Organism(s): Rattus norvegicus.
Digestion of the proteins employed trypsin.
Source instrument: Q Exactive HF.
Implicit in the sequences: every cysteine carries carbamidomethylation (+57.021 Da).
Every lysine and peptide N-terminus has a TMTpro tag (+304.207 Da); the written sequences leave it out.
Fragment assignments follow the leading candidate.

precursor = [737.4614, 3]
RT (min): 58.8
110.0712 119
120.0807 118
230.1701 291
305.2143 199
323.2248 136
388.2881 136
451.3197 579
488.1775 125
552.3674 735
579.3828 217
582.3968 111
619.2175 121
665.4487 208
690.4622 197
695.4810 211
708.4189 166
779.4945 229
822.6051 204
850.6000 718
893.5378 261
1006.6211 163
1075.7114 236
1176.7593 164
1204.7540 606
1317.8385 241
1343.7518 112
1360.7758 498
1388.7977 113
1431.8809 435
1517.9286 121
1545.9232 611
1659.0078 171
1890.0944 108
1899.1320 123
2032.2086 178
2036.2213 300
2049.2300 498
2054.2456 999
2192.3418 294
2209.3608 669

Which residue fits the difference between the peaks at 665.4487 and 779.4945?
The match is asparagine (N): gap 114.0458, residue mass 114.0429.

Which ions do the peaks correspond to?
305.2143 is tag ion; 451.3197 is y1; 552.3674 is y2; 665.4487 is y3; 779.4945 is y4; 822.6051 is a2; 850.6000 is b2; 893.5378 is y5; 1006.6211 is y6; 1075.7114 is b4; 1176.7593 is a5; 1204.7540 is b5; 1317.8385 is b6; 1343.7518 is y9-NH3; 1360.7758 is y9; 1431.8809 is b7; 1517.9286 is a8; 1545.9232 is b8; 1659.0078 is b9

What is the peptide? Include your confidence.
KIPQELNNITK
Reliability: 99%

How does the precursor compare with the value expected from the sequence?
theoretical_mz=737.4611; error=+0.4 ppm.

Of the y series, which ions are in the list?
y1, y2, y3, y4, y5, y6 and y9.